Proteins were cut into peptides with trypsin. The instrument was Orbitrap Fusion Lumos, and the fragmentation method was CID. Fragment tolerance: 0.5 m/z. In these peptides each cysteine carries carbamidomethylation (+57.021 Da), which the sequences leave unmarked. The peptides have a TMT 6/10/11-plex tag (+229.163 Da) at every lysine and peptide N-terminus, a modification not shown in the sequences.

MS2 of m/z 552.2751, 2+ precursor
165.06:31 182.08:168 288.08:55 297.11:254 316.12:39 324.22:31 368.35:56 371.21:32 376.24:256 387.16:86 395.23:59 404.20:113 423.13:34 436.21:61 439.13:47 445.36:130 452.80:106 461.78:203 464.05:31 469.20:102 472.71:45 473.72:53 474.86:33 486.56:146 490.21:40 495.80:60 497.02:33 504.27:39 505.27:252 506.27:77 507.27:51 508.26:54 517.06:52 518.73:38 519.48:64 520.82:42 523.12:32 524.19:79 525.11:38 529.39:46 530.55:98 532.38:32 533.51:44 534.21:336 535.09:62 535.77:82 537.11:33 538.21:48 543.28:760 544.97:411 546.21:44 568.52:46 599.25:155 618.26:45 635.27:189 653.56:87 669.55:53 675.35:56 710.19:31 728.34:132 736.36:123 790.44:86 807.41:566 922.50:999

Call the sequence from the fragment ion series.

The precursor m/z of 552.2751 at charge 2+ translates to a neutral mass of 1102.536 Da.

Reading from the C-terminal end, the y series starts at water plus a proton (19.018):
y1 182.08: +163.06 = Y
y2 297.11: +115.03 = D
y4 469.20: +172.09 = a gap that could be A + T, or D + G
Gap between the last y ion and the whole peptide (MH+): 634.34 = an open gap

The b-ion series, read from the N-terminus, with a start of 1.007 (one proton):
b2 506.27: +505.26 = a gap that could be E + F, or E + M(+15.99), or L/I + Y, after taking off the terminal +229.16
b3 635.27: +129.00 = E
b4 736.36: +101.09 = T
b5 807.41: +71.05 = A
b6 922.50: +115.09 = D
Delta mass, final b ion to full peptide (MH+ minus water): 163.03 = Y

Putting the steps together: [505.26]ETADY. This is not a full sequence.

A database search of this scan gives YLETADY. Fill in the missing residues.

505.26: [+229.1629]-YL, 505.310 by calculation
Peptide mass: 1102.539 Da (calculated).

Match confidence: 98%
Interpreted peaks: 182.08 is y_1; 297.11 is y_2; 469.20 is y_4; 506.27 is b_2; 543.28 is precursor-H2O²⁺; 635.27 is b_3; 736.36 is b_4; 807.41 is b_5; 922.50 is b_6